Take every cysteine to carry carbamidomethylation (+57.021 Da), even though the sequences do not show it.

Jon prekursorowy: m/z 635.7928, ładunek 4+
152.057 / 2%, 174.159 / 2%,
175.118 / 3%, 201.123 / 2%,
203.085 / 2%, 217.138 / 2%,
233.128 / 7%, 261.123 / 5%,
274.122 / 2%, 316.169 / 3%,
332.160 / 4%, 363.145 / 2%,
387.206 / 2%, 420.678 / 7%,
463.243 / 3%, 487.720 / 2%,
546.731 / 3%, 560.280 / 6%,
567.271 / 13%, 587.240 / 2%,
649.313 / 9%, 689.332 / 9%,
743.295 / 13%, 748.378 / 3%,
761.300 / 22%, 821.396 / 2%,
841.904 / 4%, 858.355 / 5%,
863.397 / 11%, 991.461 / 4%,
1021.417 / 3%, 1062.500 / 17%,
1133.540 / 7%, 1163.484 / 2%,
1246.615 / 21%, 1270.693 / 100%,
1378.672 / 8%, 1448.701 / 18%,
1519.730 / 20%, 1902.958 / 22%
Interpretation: ADRDESSPYAAMLAAQDVADRCK
Match confidence: 0.99
Mods: only the fixed ones
Formula: C103H166N32O39S2
Intensity explained: 60%
Backbone bonds with an ion: 14 of 22
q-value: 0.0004
Source protein: Small ribosomal subunit protein uS11 (rps-14, P48150)
Protein's organism: Caenorhabditis elegans
Peak assignments:
| m/z | ion |
|---|---|
| 203.085 | internal AM |
| 233.128 | internal PY-CO |
| 261.123 | internal PY |
| 274.122 | internal AAM |
| 316.169 | internal AML |
| 332.160 | internal PYA |
| 387.206 | internal AAML |
| 420.678 | b8-H2O²⁺ |
| 463.243 | y3 |
| 487.720 | y8-NH3²⁺ |
| 546.731 | b10²⁺ |
| 567.271 | y10²⁺ |
| 587.240 | b5 |
| 649.313 | y5 |
| 689.332 | y12²⁺ |
| 743.295 | b7-H2O |
| 748.378 | y6 |
| 761.300 | b7 |
| 841.904 | y15²⁺ |
| 858.355 | b8 |
| 863.397 | y7 |
| 991.461 | y8 |
| 1021.417 | b9 |
| 1062.500 | y9 |
| 1133.540 | y10 |
| 1163.484 | b11 |
| 1246.615 | y11 |
| 1448.701 | y13 |
| 1519.730 | y14 |

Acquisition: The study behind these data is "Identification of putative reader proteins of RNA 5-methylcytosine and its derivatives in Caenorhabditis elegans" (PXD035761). This sample is of Caenorhabditis elegans origin. Cleaved with trypsin. MS used: Q Exactive. Fragment peaks have been charge-reduced to 1+ wherever their charge could be determined.